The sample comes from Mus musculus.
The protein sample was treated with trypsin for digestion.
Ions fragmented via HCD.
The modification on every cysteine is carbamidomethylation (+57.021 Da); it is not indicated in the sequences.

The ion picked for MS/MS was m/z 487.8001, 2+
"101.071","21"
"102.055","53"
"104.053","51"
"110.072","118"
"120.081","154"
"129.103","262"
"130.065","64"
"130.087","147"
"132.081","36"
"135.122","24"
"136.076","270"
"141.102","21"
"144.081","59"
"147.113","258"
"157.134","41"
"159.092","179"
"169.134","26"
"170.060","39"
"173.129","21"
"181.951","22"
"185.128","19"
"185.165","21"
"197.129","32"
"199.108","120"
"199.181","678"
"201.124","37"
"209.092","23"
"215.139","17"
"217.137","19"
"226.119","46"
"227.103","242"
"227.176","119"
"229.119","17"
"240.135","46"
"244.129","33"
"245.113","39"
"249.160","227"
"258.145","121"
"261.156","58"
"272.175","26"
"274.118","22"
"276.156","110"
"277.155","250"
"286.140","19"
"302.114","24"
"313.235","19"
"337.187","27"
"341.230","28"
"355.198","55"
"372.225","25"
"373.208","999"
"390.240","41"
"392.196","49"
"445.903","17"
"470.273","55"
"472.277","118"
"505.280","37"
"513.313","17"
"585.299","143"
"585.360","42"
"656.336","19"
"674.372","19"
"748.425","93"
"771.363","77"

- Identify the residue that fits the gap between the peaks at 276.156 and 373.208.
  Gap of 97.052 observed, consistent with residue mass 97.053 for proline (P).

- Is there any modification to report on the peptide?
  Modifications to report: none.

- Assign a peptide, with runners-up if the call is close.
  LIYLVPEK
Probability correct: 99%
Also possible: none close

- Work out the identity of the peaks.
  147.113 → y1 +K
276.156 → y2 +E
373.208 → y3 +P
472.277 → y4 +V
585.360 → y5 +L
748.425 → y6 +Y
227.176 → b2 +LI
390.240 → b3 +Y
129.103 → y1-H2O
130.087 → y1-NH3
258.145 → y2-H2O
355.198 → y3-H2O
372.225 → b3-H2O
199.181 → a2
169.134 → int. VP-CO
197.129 → int. VP
199.108 → int. PE-CO
209.092 → int. PE-H2O
227.103 → int. PE
249.160 → int. IY-CO
277.155 → int. IY
102.055 → imm(E)
136.076 → imm(Y)

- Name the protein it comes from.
  Intersectin-2 (Itsn2, Q9Z0R6), residues 552 to 559 (other genes whose proteins hold it: 1).